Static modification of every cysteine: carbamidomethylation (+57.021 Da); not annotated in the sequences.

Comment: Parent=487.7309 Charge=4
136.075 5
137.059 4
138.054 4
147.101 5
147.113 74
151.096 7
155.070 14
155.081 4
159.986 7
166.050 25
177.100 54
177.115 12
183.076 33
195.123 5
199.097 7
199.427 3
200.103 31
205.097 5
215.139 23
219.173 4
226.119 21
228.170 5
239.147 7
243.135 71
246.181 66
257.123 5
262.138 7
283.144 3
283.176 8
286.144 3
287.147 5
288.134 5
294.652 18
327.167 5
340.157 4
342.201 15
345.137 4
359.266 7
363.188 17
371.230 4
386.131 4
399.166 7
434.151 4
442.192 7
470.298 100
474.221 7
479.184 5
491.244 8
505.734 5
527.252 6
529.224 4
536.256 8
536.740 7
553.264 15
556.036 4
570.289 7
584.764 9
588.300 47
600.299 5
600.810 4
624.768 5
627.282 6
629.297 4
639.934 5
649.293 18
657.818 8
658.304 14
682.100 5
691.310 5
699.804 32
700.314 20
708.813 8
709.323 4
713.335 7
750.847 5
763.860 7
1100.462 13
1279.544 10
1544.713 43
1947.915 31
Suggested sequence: AQGFTEDTIVFLPQTDK with a calcium ion in place of two protons (+37.947 Da); the site is not settled, strong, 90%
Source protein: Prostaglandin-H2 D-isomerase (PTGDS, P41222)
Organism: Homo sapiens
Ions assigned: y1+ 147.113, y5+ 588.300, y13+ 1544.713, b2-NH3+ 183.076, b2+ 200.103, y5++ 294.652, y11-NH3++ 649.293, y3+ 363.188, b10+ 1100.462, y11++ 657.818, y4+ 491.244, y12-H2O++ 713.335, y4-NH3+ 474.221, int PQTD 442.192, y5-H2O+ 570.289, y2+ 262.138, y13-H2O++ 763.860, int PQT 327.167, b3+ 257.123, int QTD 345.137, y5-NH3++ 286.144

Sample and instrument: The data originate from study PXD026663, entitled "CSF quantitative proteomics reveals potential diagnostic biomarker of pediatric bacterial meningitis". Sampled organism(s): Homo sapiens. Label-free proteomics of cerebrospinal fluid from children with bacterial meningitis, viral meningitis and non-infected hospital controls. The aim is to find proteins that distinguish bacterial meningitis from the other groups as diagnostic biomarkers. Sample conditions: material: cerebrospinal fluid. Protease used: trypsin. Run on Q Exactive. Fragments with a clear isotope pattern were recalculated as singly charged ions.